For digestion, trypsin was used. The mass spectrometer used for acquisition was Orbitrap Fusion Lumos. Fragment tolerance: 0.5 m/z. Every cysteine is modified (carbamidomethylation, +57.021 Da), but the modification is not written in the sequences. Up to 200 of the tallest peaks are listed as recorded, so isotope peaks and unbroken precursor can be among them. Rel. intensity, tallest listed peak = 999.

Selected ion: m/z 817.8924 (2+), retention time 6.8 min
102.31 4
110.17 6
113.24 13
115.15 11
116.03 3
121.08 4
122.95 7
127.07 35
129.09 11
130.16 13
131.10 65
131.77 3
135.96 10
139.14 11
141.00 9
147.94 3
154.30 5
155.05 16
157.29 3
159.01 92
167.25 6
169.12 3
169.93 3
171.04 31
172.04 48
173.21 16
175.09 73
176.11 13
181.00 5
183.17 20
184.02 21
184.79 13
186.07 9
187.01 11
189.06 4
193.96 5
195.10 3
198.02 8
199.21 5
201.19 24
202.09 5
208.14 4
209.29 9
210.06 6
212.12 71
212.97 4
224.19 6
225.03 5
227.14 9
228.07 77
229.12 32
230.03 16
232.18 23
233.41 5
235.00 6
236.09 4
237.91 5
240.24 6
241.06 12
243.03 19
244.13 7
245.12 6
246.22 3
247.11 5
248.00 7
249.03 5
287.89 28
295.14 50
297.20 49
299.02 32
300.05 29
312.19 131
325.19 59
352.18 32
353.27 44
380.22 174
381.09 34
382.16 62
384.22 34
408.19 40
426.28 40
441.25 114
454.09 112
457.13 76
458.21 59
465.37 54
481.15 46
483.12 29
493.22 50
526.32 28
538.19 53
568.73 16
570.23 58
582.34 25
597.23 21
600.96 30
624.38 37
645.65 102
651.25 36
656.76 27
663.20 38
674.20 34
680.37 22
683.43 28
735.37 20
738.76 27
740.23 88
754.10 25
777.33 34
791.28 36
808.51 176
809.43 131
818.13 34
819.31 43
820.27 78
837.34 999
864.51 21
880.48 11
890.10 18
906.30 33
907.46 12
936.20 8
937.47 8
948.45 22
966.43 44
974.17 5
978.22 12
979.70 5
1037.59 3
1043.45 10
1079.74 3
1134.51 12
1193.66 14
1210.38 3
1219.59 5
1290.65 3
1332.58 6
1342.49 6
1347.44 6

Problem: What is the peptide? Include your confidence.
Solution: SAEGPGGLEPGLEEHR (prob. 0.99)

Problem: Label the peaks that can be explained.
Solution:
  131.10 a2+
  159.01 b2+
  175.09 y1+
  295.14 y2-NH3+
  312.19 y2+
  441.25 y3+
  481.15 b6-H2O+
  538.19 b7-H2O+
  570.23 y4+
  597.23 y11++
  645.65 y12++
  651.25 b8-H2O+
  683.43 y5+
  740.23 y6+
  820.27 y7-NH3+
  837.34 y7+
  948.45 y8-H2O+
  966.43 y8+

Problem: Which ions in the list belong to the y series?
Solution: y1, y2, y3, y4, y5, y6, y7, y8, y11 and y12.

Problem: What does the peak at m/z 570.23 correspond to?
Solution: At m/z 570.23 the ion is y4+, which denotes the last 4 residues (EEHR), charge 1+.

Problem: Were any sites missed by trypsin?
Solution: None present.

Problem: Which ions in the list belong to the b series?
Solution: b2.